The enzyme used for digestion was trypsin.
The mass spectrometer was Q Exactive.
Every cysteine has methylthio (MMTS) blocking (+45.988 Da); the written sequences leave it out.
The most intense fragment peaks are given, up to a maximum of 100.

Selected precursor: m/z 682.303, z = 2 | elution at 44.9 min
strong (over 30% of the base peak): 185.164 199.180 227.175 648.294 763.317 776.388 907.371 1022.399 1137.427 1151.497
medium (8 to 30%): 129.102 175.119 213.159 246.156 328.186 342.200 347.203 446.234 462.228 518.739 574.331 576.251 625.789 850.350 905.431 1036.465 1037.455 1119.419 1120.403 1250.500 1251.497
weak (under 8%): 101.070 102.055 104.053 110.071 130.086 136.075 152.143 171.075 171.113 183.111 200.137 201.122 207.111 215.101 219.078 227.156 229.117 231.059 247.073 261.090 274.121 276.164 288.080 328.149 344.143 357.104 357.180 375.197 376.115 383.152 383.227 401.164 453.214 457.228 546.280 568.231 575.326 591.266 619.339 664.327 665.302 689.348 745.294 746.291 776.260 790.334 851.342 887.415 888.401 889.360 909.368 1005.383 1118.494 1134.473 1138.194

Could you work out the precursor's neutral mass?
The m/z less the proton mass (1.00728), all multiplied by 2, is 1362.591 Da.

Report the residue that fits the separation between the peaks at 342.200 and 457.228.
Observed 115.028, residue mass 115.027, matched to aspartate (D).

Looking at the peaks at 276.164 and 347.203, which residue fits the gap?
The gap equals 71.039 and corresponds to alanine (A), which has a residue mass of 71.037.

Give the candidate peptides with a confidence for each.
{"ILDDGSN(deam)GEDATR": "99%"}

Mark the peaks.
102.055 E immonium, 175.119 y1, 199.180 a2, 201.122 internal LD-CO, 227.175 b2, 229.117 internal LD, 231.059 internal DD, 276.164 y2, 288.080 internal DDG, 342.200 b3, 344.143 internal LDD, 347.203 y3, 401.164 internal LDDG, 457.228 b4, 462.228 y4, 591.266 y5, 648.294 y6, 746.291 y7-NH3, 763.317 y7, 850.350 y8, 889.360 y9-H2O, 907.371 y9, 1005.383 y10-NH3, 1022.399 y10, 1119.419 y11-H2O, 1120.403 y11-NH3, 1137.427 y11, 1250.500 y12, 1251.497 y12 M+1

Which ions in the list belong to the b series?
b2, b3 and b4.